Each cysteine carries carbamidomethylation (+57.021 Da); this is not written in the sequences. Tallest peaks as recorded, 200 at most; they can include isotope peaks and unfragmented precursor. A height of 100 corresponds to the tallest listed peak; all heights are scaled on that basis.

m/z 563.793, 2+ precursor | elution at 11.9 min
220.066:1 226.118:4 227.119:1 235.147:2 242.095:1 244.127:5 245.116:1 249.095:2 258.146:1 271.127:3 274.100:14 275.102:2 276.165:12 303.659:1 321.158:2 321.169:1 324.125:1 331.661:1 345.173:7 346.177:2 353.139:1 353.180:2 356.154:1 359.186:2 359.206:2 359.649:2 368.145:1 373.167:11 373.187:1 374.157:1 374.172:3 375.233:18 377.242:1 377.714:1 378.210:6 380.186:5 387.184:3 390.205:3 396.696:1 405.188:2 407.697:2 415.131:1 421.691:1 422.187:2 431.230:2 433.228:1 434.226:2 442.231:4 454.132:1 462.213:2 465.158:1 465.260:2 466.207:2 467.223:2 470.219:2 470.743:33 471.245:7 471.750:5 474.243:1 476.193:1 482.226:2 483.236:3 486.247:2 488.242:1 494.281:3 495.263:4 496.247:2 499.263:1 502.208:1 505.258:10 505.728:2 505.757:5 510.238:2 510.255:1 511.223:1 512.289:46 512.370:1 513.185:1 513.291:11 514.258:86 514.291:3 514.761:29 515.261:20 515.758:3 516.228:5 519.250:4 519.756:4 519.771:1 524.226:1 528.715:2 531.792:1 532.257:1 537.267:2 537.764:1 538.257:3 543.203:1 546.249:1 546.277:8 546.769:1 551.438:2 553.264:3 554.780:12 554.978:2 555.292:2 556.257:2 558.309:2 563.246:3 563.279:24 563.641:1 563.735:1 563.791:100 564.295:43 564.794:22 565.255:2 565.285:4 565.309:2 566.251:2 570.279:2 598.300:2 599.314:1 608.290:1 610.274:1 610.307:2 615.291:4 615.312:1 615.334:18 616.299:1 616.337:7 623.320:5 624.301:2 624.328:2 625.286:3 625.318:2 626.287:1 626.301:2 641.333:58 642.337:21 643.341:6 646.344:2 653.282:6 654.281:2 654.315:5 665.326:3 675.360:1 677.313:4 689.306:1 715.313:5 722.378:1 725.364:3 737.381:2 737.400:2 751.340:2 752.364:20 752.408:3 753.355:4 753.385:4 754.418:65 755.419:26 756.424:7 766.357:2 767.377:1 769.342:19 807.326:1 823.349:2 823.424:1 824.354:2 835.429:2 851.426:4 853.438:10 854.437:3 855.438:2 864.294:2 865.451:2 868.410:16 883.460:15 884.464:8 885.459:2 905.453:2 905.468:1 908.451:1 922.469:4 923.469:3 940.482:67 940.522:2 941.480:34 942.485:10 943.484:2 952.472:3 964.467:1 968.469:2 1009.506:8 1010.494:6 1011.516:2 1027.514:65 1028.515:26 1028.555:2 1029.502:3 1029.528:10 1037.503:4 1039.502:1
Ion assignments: 563.791 precursor²⁺, 514.258 y9²⁺, 940.482 y8, 1027.514 y9, 754.418 y6, 641.333 y5, 512.289 y4, 564.295 precursor²⁺ iso1, 941.480 y8 iso1, 470.743 y8²⁺, 514.761 y9²⁺ iso1, 755.419 y6 iso1, 1028.515 y9 iso1, 564.794 precursor²⁺ iso2, 642.337 y5 iso1, 515.261 y9²⁺ iso2, 752.364 b7, 375.233 y3, 883.460 y7, 274.100 internal SGE, 276.165 y2, 554.780 precursor-H2O²⁺, 373.167 b4, 513.291 y4 iso1, 942.485 y8 iso2, 505.258 y9-H2O²⁺, 1009.506 y9-H2O, 884.464 y7 iso1, 471.245 y8²⁺ iso1, 756.424 y6 iso2, 345.173 a4, 643.341 y5 iso2, 1010.494 y9-NH3, 471.750 y8²⁺ iso2, 505.757 y9-H2O²⁺ iso1, 244.127 b3, 623.320 y5-H2O, 442.231 y7²⁺, 495.263 y4-NH3, 922.469 y8-H2O, 851.426 b8, 226.118 b3-H2O, 615.291 b6, 923.469 y8-H2O iso1, 514.291 y4 iso2, 952.472 b9, 374.172 b4 iso1, 494.281 y4-H2O, 515.758 y9²⁺ iso3, 387.184 internal SGEL, 624.328 y5-H2O iso1, 865.451 y7-H2O, 486.247 b5, 943.484 y8 iso3, 555.292 precursor-NH3²⁺, 624.301 y5-NH3, 346.177 a4 iso1, 467.223 internal EHVT, 737.400 y6-NH3, 275.102 internal SGE iso1, 433.228 y7-H2O²⁺, 377.714 y6²⁺, 823.424 a8, 321.169 y5²⁺, 227.119 b3-H2O iso1, 616.299 b6 iso1
Best match: VSGELEHVTR
Est. probability: 99%
Modified residues: none
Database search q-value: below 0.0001
From protein: ATP-dependent 6-phosphofructokinase, liver type (PFKL, P17858)
Location: 762-771
Protein's organism: Homo sapiens
Measured neutral mass: 1125.571 Da

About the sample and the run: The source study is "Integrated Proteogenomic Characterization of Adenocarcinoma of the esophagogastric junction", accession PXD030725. Origin (species): Homo sapiens. Recorded for this sample: material: esophagogastric junction tissue. Digestion protease: trypsin. Acquired on autoflex.